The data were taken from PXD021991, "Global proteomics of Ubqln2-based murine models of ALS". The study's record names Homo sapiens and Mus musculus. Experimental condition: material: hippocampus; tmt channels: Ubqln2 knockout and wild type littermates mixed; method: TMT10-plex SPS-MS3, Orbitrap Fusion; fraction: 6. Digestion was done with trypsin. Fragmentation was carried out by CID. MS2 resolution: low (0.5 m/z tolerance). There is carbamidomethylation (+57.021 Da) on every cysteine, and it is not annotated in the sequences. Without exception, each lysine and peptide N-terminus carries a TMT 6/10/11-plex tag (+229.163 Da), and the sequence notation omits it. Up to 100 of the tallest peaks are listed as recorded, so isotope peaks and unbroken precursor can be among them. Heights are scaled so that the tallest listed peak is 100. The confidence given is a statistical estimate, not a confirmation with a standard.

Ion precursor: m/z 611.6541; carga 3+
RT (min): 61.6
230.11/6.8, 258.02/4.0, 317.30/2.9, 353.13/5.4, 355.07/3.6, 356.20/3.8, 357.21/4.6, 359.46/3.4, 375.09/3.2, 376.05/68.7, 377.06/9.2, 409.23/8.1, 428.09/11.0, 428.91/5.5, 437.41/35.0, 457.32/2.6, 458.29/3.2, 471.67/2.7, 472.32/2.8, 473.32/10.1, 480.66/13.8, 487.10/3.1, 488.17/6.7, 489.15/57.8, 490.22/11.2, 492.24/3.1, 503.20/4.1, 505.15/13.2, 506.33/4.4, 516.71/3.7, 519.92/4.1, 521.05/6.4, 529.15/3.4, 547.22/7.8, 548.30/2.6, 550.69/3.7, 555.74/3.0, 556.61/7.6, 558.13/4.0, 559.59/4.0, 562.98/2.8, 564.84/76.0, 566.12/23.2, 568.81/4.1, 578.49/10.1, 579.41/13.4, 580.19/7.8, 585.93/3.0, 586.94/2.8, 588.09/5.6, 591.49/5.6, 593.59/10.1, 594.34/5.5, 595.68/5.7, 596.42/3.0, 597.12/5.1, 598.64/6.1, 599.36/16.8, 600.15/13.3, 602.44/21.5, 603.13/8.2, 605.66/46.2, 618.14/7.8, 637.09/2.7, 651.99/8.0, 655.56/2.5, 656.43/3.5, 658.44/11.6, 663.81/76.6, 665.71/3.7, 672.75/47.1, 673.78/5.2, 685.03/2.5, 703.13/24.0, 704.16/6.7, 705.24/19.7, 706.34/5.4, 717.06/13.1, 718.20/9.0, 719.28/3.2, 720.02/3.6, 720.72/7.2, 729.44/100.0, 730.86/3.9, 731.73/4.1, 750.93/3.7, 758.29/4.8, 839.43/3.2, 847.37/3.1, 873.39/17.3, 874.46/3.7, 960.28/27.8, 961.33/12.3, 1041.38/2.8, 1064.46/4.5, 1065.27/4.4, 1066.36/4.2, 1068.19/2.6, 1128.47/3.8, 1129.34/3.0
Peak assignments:
* 376.05 = y1
* 489.15 = y2
* 618.14 = y3
* 705.24 = y4
* 873.39 = y6
* 437.41 = y6(2+)
* 566.12 = y8(2+)
* 487.10 = b2
* 703.13 = b4
* 960.28 = b6
* 480.66 = b6(2+)
* 564.84 = b8(2+)
* 672.75 = b10(2+)
* 729.44 = b11(2+)
* 758.29 = y5-18
* 428.09 = y6-18(2+)
* 663.81 = b10-18(2+)
* 605.66 = prec-18(3+)
* 377.06 = y1 M+1
* 490.22 = y2 M+1
* 704.16 = b4 M+1
* 706.34 = y4 M+1
* 874.46 = y6 M+1
* 961.33 = b6 M+1
Assignment: EQESPCPASELK (99%)
PTMs: only the fixed ones
Calculated mass: 1831.9392 Da
Cleavages seen: 7 of 11
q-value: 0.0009
Protein's organism: Mus musculus
Neutral mass: 1831.940 Da
Order not fixed by the main ion series: E1-Q2, E3-S4, P5-C6, P7-A8